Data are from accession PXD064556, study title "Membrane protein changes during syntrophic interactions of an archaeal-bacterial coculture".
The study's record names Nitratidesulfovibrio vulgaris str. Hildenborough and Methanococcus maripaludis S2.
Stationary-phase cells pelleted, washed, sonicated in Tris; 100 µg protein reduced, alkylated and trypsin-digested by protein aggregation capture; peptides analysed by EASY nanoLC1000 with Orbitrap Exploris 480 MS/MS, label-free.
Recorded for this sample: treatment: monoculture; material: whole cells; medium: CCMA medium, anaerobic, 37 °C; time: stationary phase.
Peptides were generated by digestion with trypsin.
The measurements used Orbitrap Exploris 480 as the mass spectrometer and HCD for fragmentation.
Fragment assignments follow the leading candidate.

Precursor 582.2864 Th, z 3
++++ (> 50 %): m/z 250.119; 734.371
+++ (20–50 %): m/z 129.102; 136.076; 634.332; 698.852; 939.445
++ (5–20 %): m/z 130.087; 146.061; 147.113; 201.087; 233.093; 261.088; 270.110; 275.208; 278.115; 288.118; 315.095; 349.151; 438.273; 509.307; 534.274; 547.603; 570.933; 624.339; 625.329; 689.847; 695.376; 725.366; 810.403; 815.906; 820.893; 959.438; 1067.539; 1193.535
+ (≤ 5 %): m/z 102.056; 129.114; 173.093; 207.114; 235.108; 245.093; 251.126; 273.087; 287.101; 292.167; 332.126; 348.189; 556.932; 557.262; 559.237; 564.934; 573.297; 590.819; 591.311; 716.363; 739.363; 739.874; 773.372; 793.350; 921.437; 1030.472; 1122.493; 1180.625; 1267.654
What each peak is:
- imm E, 102.056
- y1-H2O, 129.102
- y1-NH3, 130.087
- imm Y, 136.076
- y1, 147.113
- int(AE-CO), 173.093
- int(AE), 201.087
- int(YA-CO), 207.114
- int(YA), 235.108
- a2, 250.119
- b2-NH3, 261.088
- int(AES-H2O), 270.110
- y2, 275.208
- b2, 278.115
- int(AES), 288.118
- int(YK), 292.167
- b3-NH3, 332.126
- y6++, 348.189
- b3, 349.151
- y3, 438.273
- y4, 509.307
- y9++, 534.274
- y10++, 590.819
- y5, 624.339
- y11-H2O++, 625.329
- y11++, 634.332
- y12-H2O++, 689.847
- y6, 695.376
- y12++, 698.852
- y13-H2O++, 725.366
- y13++, 734.371
- y7, 810.403
- y14++, 815.906
- y8-H2O, 921.437
- y8, 939.445
- y9, 1067.539
- y10, 1180.625
- y11, 1267.654
Best candidate: NYAESLKEDADAYKK 99%
PTMs: none
Theoretical neutral mass: 1743.8315 Da
Matched intensity: 81%
Cleavages seen: 14 of 14
Protein's organism: Methanococcus maripaludis